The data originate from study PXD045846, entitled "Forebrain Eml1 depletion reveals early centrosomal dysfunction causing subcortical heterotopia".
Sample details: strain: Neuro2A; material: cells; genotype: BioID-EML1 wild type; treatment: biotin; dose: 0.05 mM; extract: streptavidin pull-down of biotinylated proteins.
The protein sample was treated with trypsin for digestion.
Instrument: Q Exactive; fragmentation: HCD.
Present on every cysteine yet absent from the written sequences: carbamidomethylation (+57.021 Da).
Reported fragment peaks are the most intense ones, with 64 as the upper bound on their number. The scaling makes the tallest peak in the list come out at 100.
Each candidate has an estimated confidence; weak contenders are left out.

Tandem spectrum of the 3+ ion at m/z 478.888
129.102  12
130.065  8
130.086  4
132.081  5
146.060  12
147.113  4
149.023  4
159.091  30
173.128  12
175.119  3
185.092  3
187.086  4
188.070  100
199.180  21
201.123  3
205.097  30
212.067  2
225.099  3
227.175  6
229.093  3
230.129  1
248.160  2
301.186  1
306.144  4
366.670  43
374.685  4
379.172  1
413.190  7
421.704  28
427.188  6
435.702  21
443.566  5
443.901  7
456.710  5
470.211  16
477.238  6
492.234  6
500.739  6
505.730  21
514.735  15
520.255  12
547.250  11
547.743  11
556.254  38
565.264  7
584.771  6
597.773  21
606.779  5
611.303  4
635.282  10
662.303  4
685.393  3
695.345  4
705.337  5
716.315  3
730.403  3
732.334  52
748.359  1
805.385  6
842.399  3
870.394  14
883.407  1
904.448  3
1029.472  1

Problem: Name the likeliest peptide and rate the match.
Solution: NNYRNAHSATTW
Estimated confidence: very high, 99%

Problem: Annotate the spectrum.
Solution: 159.091 (immonium W); 187.086 (y1-H2O); 205.097 (y1); 212.067 (b2-NH3); 229.093 (b2); 306.144 (y2); 427.188 (b7-NH3^2+); 435.702 (b7^2+); 470.211 (b8-H2O^2+); 505.730 (b9-H2O^2+); 514.735 (b9^2+); 547.250 (y5-H2O); 556.254 (b10-H2O^2+); 565.264 (y5); 606.779 (b11-H2O^2+); 662.303 (b5); 716.315 (b6-NH3); 842.399 (a7); 870.394 (b7)

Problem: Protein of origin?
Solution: Streptavidin (P22629, Streptomyces avidinii), residues 105 to 116.